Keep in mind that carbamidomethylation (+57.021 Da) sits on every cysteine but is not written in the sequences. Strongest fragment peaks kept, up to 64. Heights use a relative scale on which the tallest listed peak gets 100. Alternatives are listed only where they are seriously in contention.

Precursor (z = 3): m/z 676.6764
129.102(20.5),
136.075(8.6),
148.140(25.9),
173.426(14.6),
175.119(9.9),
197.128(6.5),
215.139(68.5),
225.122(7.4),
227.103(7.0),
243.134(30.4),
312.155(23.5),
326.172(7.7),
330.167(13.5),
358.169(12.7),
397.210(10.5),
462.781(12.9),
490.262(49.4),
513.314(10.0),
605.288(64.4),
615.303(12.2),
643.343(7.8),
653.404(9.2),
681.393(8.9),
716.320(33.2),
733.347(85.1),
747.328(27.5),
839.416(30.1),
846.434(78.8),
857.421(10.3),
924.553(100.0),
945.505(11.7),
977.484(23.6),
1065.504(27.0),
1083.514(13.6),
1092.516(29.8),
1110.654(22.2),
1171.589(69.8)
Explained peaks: 175.119 y(1) | 490.262 y(4) | 605.288 y(5) | 733.347 y(6) | 846.434 y(7) | 945.505 y(8) | 1171.589 y(10) | 243.134 b(2) | 857.421 b(7) | 1083.514 b(9) | 716.320 y(6)-NH3 | 358.169 y(6)-H2O²⁺ | 225.122 b(2)-H2O | 839.416 b(7)-H2O | 1065.504 b(9)-H2O | 215.139 a(2) | 227.103 int(EP) | 326.172 int(PEV)
Suggested sequence: ELLDEKEPEVLQDSLDR [confident]
Molecular formula: C86H142N22O34
Cleavages seen: 8 of 16

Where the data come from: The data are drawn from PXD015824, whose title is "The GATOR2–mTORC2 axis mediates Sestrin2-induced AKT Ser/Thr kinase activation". Sample origin: Homo sapiens. For digestion, trypsin was used. Run on Orbitrap Fusion, fragmented with HCD.